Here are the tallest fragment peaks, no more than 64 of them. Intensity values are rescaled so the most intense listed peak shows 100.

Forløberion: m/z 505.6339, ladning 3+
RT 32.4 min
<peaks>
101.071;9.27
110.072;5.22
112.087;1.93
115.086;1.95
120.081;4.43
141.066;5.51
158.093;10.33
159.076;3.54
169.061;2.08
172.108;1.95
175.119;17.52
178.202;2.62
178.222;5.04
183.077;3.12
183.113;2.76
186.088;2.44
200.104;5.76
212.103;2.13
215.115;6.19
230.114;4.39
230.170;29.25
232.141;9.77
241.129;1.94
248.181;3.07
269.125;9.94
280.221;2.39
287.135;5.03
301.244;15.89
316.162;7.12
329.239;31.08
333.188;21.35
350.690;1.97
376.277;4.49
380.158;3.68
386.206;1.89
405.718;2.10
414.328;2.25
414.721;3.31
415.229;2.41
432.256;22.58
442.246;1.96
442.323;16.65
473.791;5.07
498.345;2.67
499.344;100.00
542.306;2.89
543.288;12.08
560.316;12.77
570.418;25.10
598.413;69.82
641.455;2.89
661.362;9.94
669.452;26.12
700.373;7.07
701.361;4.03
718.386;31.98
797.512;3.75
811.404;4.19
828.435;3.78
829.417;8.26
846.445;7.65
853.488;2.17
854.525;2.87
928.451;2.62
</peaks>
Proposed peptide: (+229.16)-VIGVAQGTQVTGR
Match probability: 99%
Mass error: +1.3 ppm; Share of listed intensity explained: 90%; Cleavages seen: 12 of 12; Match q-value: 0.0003; Protein match: Proliferation-associated protein 2G4 (Pa2g4, P50580); Position in protein: 126-138; Precursor neutral mass: 1513.880 Da
Peak labels: 101.071 is Q immonium | 112.087 is R-17 immonium | 141.066 is internal GT-18 | 158.093 is y1-17 | 159.076 is internal GT | 172.108 is internal AQ-28 | 175.119 is y1 | 186.088 is internal QG | 200.104 is internal AQ | 212.103 is internal TQ-18 | 215.115 is y2-17 | 230.114 is internal TQ | 230.170 is whole tag | 232.141 is y2 | 269.125 is internal QGT-18 | 287.135 is internal QGT | 301.244 is a1 | 316.162 is y3-17 | 329.239 is b1 | 333.188 is y3 | 350.690 is y7-18(2+) | 386.206 is internal GTQV | 414.328 is a2 | 414.721 is y8-18(2+) | 415.229 is y4-17 | 432.256 is y4 | 442.323 is b2 | 499.344 is b3 | 542.306 is y5-18 | 543.288 is y5-17 | 560.316 is y5 | 570.418 is a4 | 598.413 is b4 | 641.455 is a5 | 661.362 is y6 | 669.452 is b5 | 700.373 is y7-18 | 701.361 is y7-17 | 718.386 is y7 | 797.512 is b6 | 828.435 is y8-18 | 829.417 is y8-17 | 846.445 is y8 | 854.525 is b7

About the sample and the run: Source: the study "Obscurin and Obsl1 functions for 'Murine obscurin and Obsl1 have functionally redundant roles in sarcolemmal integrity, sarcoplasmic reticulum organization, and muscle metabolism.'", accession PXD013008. The sample was taken from Mus musculus. Sample conditions: run type: fraction series; material: soleus muscle. enzyme=trypsin. For these measurements the instrument was LTQ Orbitrap Elite and fragmentation was done by HCD.